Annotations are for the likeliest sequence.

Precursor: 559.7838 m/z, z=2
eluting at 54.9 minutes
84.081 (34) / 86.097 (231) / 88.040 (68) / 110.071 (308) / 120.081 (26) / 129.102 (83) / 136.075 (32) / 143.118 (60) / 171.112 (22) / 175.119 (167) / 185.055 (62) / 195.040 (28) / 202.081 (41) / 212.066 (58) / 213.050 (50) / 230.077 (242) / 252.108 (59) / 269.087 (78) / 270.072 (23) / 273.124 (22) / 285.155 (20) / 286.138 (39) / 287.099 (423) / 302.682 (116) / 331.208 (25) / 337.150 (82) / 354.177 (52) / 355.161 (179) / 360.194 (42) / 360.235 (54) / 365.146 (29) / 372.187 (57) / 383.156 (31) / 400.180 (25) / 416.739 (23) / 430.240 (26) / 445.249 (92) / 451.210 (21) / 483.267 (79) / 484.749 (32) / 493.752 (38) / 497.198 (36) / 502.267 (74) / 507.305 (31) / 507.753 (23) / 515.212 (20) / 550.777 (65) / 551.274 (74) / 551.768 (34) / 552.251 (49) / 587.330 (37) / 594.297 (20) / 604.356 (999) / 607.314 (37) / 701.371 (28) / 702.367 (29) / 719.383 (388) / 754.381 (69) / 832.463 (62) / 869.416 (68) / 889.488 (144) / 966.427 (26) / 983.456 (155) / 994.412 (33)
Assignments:
y1 +R 175.119
y3 +GK 360.235
y4 +F 507.305
y5 +P 604.356
y5++ 302.682
y6 +D 719.383
y6++ 360.194
y7 +I 832.463
y7++ 416.739
y8 +G 889.488
y8++ 445.249
y9++ +N 502.267
b2 +DN 230.077
b3 +G 287.099
b4 +I 400.180
b5 +D 515.212
y5-NH3 587.330
y6-H2O 701.371
y9-NH3++ 493.752
b2-H2O 212.066
b2-NH3 213.050
b3-H2O 269.087
b3-NH3 270.072
b4-NH3 383.156
b5-H2O 497.198
a1 88.040
a2 202.081
a4 372.187
precursor-H2O++ 550.777
precursor-NH3++ 551.274
int. GI-CO 143.118
int. GI 171.112
int. NGI 285.155
int. GID 286.138
immonium K-NH3 84.081
immonium L/I 86.097
immonium F 120.081
Possible identities:
1) DNGIDPFGKR, probability 99%
Elemental formula: C48H75N15O16
Theoretical neutral mass: 1117.5516 Da
Mass error: +1.3 ppm
Share of listed intensity explained: 71%
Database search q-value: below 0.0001
Protein: Lysine--tRNA ligase (lysS, A0ABN3ZEX4)
Residues whose order the peaks leave open: G8-K9

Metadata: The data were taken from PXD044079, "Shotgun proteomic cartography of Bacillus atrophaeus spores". Sampled organism(s): Bacillus atrophaeus ATCC 9372. Recorded for this sample: strain: ATCC 9372; material: spores; extract: SDS-PAGE single band, trypsin digest. Protease for the digest: trypsin. The spectra were recorded on Q Exactive HF.